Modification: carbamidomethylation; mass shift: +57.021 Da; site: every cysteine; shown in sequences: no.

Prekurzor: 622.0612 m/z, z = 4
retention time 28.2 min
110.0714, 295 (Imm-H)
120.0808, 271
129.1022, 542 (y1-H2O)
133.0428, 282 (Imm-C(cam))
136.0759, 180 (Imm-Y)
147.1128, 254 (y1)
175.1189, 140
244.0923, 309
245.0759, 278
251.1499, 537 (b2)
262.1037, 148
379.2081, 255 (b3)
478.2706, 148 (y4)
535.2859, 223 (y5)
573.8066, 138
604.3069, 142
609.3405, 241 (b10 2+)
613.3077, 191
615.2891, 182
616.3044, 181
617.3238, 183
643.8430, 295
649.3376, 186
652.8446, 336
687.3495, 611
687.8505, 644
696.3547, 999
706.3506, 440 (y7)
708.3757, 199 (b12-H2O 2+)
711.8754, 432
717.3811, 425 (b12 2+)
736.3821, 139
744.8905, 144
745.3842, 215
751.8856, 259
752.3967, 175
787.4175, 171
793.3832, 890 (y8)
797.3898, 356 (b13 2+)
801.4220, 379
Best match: LHQLAELRQQSECVSGNGPAYK
Posterior probability: 99%
Modifications: only the fixed ones
Molecular formula: C105H169N33O35S
Monoisotopic mass: 2484.2180 Da
Mass error: -0.9 ppm
Intensity explained: 42%
Order not shown by the fragments: L1-H2, L4-Q10, S11-E12, G16-N17, P19-Y21

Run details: Conditions of this sample: run type: standard. Peptide fragmentation: HCD. Material: synthetic peptides.